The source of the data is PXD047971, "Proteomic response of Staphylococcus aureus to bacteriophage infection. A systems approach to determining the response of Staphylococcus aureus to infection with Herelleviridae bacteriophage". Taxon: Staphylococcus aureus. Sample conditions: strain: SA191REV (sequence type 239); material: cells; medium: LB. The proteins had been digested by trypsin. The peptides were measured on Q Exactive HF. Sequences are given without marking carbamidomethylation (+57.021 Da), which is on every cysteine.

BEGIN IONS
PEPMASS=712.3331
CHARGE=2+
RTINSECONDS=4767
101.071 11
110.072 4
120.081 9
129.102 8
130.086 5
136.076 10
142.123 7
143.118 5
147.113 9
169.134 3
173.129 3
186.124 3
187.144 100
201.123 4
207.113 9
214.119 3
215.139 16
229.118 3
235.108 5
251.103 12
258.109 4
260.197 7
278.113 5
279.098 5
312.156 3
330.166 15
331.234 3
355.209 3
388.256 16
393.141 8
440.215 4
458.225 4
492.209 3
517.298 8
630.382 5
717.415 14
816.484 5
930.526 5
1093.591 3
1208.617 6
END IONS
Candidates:
1) SFMAMMEQIHAK - 30%
2) something unlisted - 70%
Fragment ions:
imm. Q	101.071
y(1)	147.113
imm. F	120.081
a(2)	207.113
y(1)-H2O	129.102
y(1)-NH3	130.086
b(2)	235.108
imm. H	110.072
y(2)-NH3	201.123
y(3)	355.209